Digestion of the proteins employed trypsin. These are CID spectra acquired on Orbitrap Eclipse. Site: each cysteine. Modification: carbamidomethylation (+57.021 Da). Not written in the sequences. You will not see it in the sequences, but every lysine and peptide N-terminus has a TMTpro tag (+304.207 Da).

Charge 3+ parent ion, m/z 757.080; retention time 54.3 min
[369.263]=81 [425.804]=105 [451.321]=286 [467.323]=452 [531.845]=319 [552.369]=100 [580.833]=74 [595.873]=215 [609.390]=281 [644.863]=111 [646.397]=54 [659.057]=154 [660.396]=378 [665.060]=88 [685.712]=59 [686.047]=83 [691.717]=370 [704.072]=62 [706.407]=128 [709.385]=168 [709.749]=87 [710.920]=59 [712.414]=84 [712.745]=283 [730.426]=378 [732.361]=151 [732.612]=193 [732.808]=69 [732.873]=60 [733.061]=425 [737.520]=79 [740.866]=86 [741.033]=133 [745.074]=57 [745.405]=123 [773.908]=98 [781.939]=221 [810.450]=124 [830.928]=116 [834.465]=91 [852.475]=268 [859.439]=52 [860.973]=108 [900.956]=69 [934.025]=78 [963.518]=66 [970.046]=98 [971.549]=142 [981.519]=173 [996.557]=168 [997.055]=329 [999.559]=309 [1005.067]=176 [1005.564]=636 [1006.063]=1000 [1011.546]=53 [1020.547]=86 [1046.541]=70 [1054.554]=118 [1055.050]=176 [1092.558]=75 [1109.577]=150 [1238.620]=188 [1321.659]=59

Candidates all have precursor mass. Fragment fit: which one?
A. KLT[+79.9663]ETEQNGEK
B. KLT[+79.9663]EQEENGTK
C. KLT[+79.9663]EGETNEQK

B - KLT[+79.9663]EQEENGTK. Ion types: b and y; matched: 7 for A, 16 for B and 7 for C.

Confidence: almost certain, 99%
Ions assigned: 369.263 (b1^2); 425.804 (b2^2); 451.321 (y1); 467.323 (b3-98^2); 531.845 (b4-98^2); 552.369 (y2); 580.833 (b4^2); 595.873 (b5-98^2); 609.390 (y3); 644.863 (b5^2); 660.396 (b6-98^2); 706.407 (y4-17); 709.385 (b6^2); 737.520 (b1); 773.908 (b7^2); 781.939 (b8-98^2); 810.450 (b9-98^2); 830.928 (b8^2); 834.465 (y5-18); 852.475 (y5); 859.439 (b9^2); 860.973 (b10-98^2); 900.956 (b10-18^2); 981.519 (y6); 1092.558 (y7-17); 1109.577 (y7); 1238.620 (y8); 1321.659 (y9-98)